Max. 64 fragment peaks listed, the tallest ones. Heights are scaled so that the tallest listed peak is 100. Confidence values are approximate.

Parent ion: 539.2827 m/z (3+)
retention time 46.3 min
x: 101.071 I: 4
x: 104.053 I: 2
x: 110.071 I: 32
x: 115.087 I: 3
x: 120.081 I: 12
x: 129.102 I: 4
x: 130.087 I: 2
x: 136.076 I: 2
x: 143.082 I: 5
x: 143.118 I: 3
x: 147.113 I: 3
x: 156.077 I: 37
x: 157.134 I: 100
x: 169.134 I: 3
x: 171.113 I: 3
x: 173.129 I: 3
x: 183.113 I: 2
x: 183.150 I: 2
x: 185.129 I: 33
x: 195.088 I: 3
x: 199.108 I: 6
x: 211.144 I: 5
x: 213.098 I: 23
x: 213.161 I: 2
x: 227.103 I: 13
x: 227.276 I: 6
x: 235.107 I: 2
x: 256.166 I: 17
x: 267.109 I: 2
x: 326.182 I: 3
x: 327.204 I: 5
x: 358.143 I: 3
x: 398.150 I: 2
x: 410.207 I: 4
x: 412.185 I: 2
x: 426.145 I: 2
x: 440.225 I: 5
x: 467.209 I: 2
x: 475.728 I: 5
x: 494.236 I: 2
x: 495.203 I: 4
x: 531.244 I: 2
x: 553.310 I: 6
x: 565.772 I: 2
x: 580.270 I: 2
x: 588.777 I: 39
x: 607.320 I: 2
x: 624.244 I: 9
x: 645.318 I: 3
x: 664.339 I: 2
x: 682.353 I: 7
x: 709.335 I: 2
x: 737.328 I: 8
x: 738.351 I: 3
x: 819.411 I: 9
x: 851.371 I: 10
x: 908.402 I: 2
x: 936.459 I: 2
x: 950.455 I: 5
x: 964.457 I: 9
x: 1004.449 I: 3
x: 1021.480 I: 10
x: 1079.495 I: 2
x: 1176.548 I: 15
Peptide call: AIAAIPEMHELNIGH (50%); else AIAALPEMHELNIGH (50%)
Precursor neutral mass: 1614.826 Da
Identified fragments (first sequence):
x: 101.071 I: 4 id: n/a
x: 104.053 I: 2 id: imm. M
x: 110.071 I: 32 id: imm. H
x: 115.087 I: 3 id: int. AA-CO
x: 120.081 I: 12 id: n/a
x: 129.102 I: 4 id: n/a
x: 130.087 I: 2 id: n/a
x: 136.076 I: 2 id: n/a
x: 143.082 I: 5 id: int. AA
x: 143.118 I: 3 id: int. IG-CO
x: 147.113 I: 3 id: n/a
x: 156.077 I: 37 id: y1
x: 157.134 I: 100 id: a2
x: 169.134 I: 3 id: n/a
x: 171.113 I: 3 id: int. IG
x: 173.129 I: 3 id: n/a
x: 183.113 I: 2 id: n/a
x: 183.150 I: 2 id: int. IP-CO
x: 185.129 I: 33 id: b2
x: 195.088 I: 3 id: y2-H2O
x: 199.108 I: 6 id: int. PE-CO
x: 211.144 I: 5 id: int. IP
x: 213.098 I: 23 id: y2
x: 213.161 I: 2 id: n/a
x: 227.103 I: 13 id: int. PE
x: 227.276 I: 6 id: n/a
x: 235.107 I: 2 id: n/a
x: 256.166 I: 17 id: b3
x: 267.109 I: 2 id: int. HE
x: 326.182 I: 3 id: y3
x: 327.204 I: 5 id: b4
x: 358.143 I: 3 id: int. PEM
x: 398.150 I: 2 id: int. EMH
x: 410.207 I: 4 id: y7^2
x: 412.185 I: 2 id: n/a
x: 426.145 I: 2 id: n/a
x: 440.225 I: 5 id: y4
x: 467.209 I: 2 id: n/a
x: 475.728 I: 5 id: y8^2
x: 494.236 I: 2 id: int. HELN
x: 495.203 I: 4 id: int. PEMH
x: 531.244 I: 2 id: y9-H2O^2
x: 553.310 I: 6 id: y5
x: 565.772 I: 2 id: n/a
x: 580.270 I: 2 id: y10-NH3^2
x: 588.777 I: 39 id: y10^2
x: 607.320 I: 2 id: n/a
x: 624.244 I: 9 id: int. PEMHE
x: 645.318 I: 3 id: y11^2
x: 664.339 I: 2 id: y6-H2O
x: 682.353 I: 7 id: y6
x: 709.335 I: 2 id: n/a
x: 737.328 I: 8 id: int. PEMHEL
x: 738.351 I: 3 id: n/a
x: 819.411 I: 9 id: y7
x: 851.371 I: 10 id: n/a
x: 908.402 I: 2 id: n/a
x: 936.459 I: 2 id: n/a
x: 950.455 I: 5 id: y8
x: 964.457 I: 9 id: n/a
x: 1004.449 I: 3 id: n/a
x: 1021.480 I: 10 id: n/a
x: 1079.495 I: 2 id: y9
x: 1176.548 I: 15 id: y10

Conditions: The digestion used trypsin. The fragmentation method was HCD.